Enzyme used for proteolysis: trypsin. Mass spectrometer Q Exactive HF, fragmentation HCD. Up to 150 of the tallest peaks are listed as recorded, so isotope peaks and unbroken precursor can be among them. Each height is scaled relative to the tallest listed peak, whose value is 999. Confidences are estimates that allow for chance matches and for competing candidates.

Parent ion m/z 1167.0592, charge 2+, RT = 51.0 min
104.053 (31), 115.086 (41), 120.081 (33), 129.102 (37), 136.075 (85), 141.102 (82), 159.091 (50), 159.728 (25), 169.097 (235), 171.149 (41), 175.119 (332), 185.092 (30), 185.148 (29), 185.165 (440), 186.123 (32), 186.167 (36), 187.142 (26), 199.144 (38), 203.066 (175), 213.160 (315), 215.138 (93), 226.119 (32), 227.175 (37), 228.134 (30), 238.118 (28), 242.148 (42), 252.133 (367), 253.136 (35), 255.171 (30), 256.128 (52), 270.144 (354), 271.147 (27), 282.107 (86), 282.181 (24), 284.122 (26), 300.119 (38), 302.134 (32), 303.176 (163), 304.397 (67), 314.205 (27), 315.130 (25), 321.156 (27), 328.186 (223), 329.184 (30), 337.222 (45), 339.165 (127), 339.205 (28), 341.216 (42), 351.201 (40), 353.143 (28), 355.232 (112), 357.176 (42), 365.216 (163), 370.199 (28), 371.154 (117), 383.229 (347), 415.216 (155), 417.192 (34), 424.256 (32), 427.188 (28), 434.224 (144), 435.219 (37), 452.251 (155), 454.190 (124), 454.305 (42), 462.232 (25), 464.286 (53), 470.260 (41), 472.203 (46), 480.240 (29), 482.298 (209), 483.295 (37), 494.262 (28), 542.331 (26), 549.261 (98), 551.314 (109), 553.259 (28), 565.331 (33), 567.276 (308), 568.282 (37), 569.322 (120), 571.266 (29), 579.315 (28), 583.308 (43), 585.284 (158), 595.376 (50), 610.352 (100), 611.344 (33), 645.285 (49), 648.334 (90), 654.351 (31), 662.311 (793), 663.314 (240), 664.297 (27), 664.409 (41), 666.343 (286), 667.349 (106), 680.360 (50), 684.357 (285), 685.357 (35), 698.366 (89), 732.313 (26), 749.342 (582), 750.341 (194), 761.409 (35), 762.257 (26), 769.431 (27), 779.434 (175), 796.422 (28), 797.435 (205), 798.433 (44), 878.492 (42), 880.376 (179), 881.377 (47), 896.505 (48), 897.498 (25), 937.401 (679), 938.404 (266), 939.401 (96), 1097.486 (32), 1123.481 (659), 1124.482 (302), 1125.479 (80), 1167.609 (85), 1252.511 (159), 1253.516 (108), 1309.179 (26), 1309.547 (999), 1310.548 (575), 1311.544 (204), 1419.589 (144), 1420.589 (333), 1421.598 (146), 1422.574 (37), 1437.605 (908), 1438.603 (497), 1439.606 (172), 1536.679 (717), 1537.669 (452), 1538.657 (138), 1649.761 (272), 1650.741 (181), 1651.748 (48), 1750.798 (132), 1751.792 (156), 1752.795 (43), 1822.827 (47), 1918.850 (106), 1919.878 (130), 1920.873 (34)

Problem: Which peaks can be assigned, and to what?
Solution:
175.119	y1 +R
303.176	y2 +Q
434.224	y3 +M
662.311	y5 +PM
749.342	y6 +S
880.376	y7 +M
937.401	y8 +G
1123.481	y9 +W
1252.511	y10 +E
1309.547	y11 +G
1437.605	y12 +Q
1536.679	y13 +V
1649.761	y14 +L
1750.798	y15 +T
213.160	b2 +LV
328.186	b3 +D
415.216	b4 +S
583.308	b6 +PA
684.357	b7 +T
797.435	b8 +L
896.505	b9 +V
417.192	y3-NH3
645.285	y5-NH3
732.313	y6-NH3
1419.589	y12-H2O
1420.589	y12-NH3
494.262	b5-H2O
666.343	b7-H2O
779.434	b8-H2O
878.492	b9-H2O
185.165	a2
141.102	int. PA-CO
169.097	int. PA
185.092	int. SP
187.142	int. TL-CO
203.066	int. DS
215.138	int. TL
228.134	int. VQ
238.118	int. SPA-H2O
252.133	int. PAT-H2O
256.128	int. SPA
270.144	int. PAT
282.107	int. DSP-H2O
284.122	int. VDS-H2O
300.119	int. DSP
302.134	int. VDS
314.205	int. TLV
315.130	int. QGE
341.216	int. LVQ
357.176	int. SPAT
371.154	int. DSPA
383.229	int. PATL
482.298	int. PATLV
610.352	int. PATLVQ
104.053	Imm-M
159.091	Imm-W
186.167	a2+i
253.136	int. PAT-H2O+i
271.147	int. PAT+i
663.314	y5+i
667.349	b7-H2O+i
685.357	b7+i
750.341	y6+i
798.433	b8+i
881.377	y7+i
938.404	y8+i
939.401	y8+2i
1124.482	y9+i
1125.479	y9+2i
1253.516	y10+i
1310.548	y11+i
1311.544	y11+2i
1421.598	y12-NH3+i
1438.603	y12+i
1439.606	y12+2i
1751.792	y15+i
1752.795	y15+2i

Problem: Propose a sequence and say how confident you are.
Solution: LVDSPATLVQGEWGMSPMMQR 99%

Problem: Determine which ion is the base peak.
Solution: The identity of the m/z 1309.547 peak is y11: the last 11 residues (GEWGMSPMMQR), charge 1+.

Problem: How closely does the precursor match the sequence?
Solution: Calculated m/z: 1167.0580; error: +1.1 ppm.

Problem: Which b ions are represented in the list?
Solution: b2, b3, b4, b6, b7, b8 and b9.